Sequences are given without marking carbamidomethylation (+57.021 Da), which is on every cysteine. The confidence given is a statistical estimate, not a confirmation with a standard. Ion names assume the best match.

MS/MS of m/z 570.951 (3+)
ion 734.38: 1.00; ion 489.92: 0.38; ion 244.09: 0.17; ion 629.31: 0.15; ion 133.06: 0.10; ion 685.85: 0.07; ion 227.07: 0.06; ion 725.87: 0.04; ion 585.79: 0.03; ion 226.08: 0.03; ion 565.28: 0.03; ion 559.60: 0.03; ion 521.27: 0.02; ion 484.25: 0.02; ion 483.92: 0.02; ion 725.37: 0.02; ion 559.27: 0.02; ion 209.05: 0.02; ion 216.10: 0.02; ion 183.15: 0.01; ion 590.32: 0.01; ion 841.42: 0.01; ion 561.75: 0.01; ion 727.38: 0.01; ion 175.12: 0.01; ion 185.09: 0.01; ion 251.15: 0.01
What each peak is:
m/z 175.12: y1 +R
m/z 590.32: y5
m/z 727.38: y6 +H
m/z 841.42: y7 +N
m/z 521.27: y9++ +SL
m/z 585.79: y10++ +E
m/z 629.31: y11++ +S
m/z 685.85: y12++ +L
m/z 734.38: y13++ +P
m/z 489.92: y13+++
m/z 244.09: b2 +DQ
m/z 725.37: y13-H2O++
m/z 725.87: y13-NH3++
m/z 226.08: b2-H2O
m/z 227.07: b2-NH3
m/z 216.10: a2
m/z 565.28: precursor-NH3+++
Possible identities:
1. DQPLSESLNHSSQIR, probability 99%
Molecular formula: C70H115N23O27; Backbone bonds with an ion: 9 of 14; Observed mass: 1709.831 Da

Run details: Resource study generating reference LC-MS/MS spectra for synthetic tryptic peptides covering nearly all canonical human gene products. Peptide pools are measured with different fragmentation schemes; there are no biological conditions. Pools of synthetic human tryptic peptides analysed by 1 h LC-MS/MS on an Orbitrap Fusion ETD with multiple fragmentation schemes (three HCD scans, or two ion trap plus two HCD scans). Sample conditions: run type: standard. Tandem mass spectra were obtained by HCD. Source: synthetic peptides.